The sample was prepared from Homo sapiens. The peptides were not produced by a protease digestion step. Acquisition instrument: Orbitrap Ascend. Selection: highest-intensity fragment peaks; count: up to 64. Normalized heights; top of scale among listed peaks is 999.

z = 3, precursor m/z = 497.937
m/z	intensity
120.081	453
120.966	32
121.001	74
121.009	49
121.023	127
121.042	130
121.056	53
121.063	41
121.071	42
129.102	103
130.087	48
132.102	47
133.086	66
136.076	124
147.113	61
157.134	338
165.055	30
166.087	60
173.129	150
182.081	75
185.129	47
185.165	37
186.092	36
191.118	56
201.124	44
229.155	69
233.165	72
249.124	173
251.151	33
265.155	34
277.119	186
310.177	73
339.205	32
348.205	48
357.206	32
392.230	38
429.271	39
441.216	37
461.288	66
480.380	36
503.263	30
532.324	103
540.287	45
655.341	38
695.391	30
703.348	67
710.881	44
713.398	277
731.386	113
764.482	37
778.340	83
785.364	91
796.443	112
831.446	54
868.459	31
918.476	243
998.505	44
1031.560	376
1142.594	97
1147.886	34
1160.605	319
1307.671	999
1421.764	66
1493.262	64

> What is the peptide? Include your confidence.
ALFEISKYVMYK - 99%

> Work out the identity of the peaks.
y10	1307.671
Imm-F	120.081
y8	1031.560
a2	157.134
y9	1160.605
y7	918.476
internal-FE	277.119
internal-FE-CO	249.124
internal-IS-CO	173.129
Imm-Y	136.076
y1-H2O	129.102
y9-H2O	1142.594
y2	310.177
y5	703.348
y1	147.113
y6	831.446
y1-NH3	130.087
b2	185.129
y4	540.287
y11++	710.881
internal-IS	201.124
y3	441.216